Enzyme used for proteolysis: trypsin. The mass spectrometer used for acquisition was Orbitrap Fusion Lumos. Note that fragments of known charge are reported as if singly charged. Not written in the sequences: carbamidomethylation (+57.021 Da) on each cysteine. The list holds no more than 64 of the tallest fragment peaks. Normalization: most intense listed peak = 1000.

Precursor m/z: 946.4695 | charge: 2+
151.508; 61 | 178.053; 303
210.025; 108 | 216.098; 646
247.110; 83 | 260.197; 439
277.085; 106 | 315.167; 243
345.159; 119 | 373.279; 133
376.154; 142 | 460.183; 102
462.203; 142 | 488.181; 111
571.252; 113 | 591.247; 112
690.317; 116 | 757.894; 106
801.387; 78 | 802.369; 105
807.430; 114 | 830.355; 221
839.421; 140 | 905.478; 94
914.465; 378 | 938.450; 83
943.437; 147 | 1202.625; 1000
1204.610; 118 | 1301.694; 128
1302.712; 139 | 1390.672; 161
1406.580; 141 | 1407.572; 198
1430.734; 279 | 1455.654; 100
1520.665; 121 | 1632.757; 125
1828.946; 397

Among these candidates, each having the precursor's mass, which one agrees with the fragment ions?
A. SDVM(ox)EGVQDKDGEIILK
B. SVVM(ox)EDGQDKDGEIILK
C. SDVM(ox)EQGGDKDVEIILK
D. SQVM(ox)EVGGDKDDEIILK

D.

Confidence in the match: 99%
Ion assignments: y2+ +LK 260.197, y3+ +I 373.279, y11+ 1202.625, y12+ +V 1301.694, y13+ +E 1430.734, b2+ +SQ 216.098, b3+ +V 315.167, b4+ +M(ox) 462.203, b5+ +E 591.247, b6+ +V 690.317, b13+ 1406.580, b15+ +II 1632.757, b14-CH4SO+ 1455.654, internal VM(ox) 247.110, internal M(ox)E 277.085, internal VM(ox)E 376.154, b13+ isotope 1407.572